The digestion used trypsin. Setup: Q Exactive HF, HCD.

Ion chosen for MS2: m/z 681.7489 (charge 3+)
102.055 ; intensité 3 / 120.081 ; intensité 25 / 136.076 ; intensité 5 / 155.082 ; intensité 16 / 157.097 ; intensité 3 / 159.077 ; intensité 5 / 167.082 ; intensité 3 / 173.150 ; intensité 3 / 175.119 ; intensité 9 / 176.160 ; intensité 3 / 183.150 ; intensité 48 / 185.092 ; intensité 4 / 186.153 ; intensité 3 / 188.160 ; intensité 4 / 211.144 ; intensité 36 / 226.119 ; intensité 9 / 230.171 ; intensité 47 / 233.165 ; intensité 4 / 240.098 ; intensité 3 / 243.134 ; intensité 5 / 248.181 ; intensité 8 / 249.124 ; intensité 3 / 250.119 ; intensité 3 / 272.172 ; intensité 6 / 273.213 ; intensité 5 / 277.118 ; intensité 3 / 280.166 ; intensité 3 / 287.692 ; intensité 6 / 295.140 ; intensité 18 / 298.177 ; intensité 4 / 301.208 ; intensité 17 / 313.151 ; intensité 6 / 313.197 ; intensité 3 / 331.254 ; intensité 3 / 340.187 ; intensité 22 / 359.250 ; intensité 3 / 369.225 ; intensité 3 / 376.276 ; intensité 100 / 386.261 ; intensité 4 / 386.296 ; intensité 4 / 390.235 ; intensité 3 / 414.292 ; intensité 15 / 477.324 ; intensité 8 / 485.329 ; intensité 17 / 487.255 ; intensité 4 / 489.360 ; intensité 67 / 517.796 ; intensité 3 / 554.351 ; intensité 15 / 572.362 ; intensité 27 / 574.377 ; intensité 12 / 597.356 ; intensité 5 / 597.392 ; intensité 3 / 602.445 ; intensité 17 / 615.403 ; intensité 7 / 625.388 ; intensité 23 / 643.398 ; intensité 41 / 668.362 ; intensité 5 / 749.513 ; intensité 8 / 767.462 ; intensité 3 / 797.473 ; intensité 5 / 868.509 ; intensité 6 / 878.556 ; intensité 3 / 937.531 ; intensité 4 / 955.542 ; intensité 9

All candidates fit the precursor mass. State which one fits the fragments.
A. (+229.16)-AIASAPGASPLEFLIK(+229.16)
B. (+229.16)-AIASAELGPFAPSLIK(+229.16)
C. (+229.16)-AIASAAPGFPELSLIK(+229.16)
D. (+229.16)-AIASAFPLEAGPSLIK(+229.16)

Option A, (+229.16)-AIASAPGASPLEFLIK(+229.16).

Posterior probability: 0.99
Marked peaks: 102.055 -> imm. E, 120.081 -> imm. F, 155.082 -> int PG, 157.097 -> int SP-CO, 159.077 -> int AS, 167.082 -> int SP-H2O, 183.150 -> int PL-CO, 185.092 -> int SP, 211.144 -> int PL, 226.119 -> int APG, 230.171 -> tag ion, 243.134 -> int LE, 249.124 -> int EF-CO, 273.213 -> a1, 277.118 -> int EF, 280.166 -> int SPL-H2O, 298.177 -> int SPL, 301.208 -> b1, 313.151 -> int SAPG, 340.187 -> int PLE, 359.250 -> y1-NH3, 376.276 -> y1, 386.296 -> a2, 414.292 -> b2, 485.329 -> b3, 487.255 -> int PLEF, 489.360 -> y2, 554.351 -> b4-H2O, 572.362 -> b4, 602.445 -> y3, 615.403 -> a5, 625.388 -> b5-H2O, 643.398 -> b5, 749.513 -> y4, 797.473 -> b7, 868.509 -> b8, 878.556 -> y5, 937.531 -> b9-H2O, 955.542 -> b9